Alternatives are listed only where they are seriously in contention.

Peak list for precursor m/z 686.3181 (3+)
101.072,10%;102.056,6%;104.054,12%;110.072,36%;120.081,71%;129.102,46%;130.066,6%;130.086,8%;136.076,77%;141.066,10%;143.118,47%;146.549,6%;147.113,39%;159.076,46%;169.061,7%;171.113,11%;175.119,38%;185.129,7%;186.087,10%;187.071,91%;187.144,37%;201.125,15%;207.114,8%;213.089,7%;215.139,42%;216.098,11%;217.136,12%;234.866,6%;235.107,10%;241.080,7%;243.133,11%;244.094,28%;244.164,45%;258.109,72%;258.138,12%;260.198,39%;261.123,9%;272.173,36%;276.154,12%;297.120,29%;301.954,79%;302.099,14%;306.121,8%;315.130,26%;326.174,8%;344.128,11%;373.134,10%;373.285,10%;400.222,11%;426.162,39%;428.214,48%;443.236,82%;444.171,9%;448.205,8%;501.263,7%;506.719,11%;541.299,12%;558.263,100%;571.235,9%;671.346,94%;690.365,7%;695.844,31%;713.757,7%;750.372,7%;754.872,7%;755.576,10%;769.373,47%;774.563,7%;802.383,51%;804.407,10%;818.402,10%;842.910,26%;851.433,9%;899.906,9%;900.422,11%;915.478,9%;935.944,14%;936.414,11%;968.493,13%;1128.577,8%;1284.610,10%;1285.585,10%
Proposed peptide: ADADFFC[Carbamidomethyl]QTAEELRLDR (confidence 90%)
PTMs: carbamidomethylation on C7
Cleavages seen: 6 of 16
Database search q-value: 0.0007
Order not fixed by the main ion series: A1-D2, C7-D16
Identified fragments: b2 at 187.07 | b3 at 258.11 | imm(F) at 120.08 | y12^2+ at 769.37 | a2 at 159.08 | y1 at 175.12 | y11^2+ at 695.84 | y13^2+ at 842.91 | y15^2+ at 935.94 | internal DAD at 302.10 | y14^2+ at 900.42 | b4 at 373.13 | imm(Q) at 101.07 | b2-H2O at 169.06 | imm(E) at 102.06

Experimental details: Species sampled: Arabidopsis thaliana. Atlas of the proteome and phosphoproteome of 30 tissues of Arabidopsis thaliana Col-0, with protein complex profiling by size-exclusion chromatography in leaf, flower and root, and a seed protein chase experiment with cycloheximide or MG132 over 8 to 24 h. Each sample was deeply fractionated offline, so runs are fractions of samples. Recorded for this sample: strain: Columbia-0; genotype: wild type. Proteins were cut into peptides with trypsin. MS2 spectra: HCD, acquired on Q Exactive HF.